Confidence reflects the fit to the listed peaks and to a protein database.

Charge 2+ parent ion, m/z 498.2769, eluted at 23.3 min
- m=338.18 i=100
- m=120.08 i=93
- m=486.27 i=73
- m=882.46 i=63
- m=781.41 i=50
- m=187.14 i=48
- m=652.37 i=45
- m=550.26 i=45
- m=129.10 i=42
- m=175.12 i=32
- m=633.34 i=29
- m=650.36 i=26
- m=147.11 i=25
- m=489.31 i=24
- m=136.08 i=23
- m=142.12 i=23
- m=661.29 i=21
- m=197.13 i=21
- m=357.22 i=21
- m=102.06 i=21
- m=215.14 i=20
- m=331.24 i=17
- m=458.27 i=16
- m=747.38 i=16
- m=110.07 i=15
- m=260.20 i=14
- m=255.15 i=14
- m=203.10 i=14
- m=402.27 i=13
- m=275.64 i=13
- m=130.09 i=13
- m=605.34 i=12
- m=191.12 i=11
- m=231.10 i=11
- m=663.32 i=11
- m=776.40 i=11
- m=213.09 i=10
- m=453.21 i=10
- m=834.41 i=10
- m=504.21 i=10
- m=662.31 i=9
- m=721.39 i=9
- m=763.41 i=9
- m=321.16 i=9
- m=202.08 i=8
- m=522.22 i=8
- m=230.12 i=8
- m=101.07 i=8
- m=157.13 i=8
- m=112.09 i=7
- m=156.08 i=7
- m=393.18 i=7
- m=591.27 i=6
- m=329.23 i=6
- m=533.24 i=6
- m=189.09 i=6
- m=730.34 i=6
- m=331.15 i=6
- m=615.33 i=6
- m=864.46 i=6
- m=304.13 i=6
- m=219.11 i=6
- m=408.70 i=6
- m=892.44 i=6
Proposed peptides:
#1 ITEYSAALK [0.99]
Modifications: none; Molecular formula: C45H74N10O15; Error: +5.8 ppm; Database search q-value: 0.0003; From protein: Serine--tRNA ligase, mitochondrial (DIA4, P38705); Protein positions: 90-98; Observed mass: 994.539 Da
Ion assignments:
mz,ion
102.06,Imm-E
129.10,y1-H2O
130.09,y1-NH3
136.08,Imm-Y
147.11,y1
187.14,a2
197.13,b2-H2O
215.14,b2
230.12,SAA internal
260.20,y2
331.24,y3
402.27,y4
489.31,y5
652.37,y6
763.41,y7-H2O
781.41,y7
864.46,y8-H2O
882.46,y8

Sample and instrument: The material is from Saccharomyces cerevisiae. The sample: material: mitochondria; genotype: fmp40 deletion; method: Orbitrap Exploris 480, DDA positive mode. Proteins were subjected to digestion with trypsin. These are HCD spectra.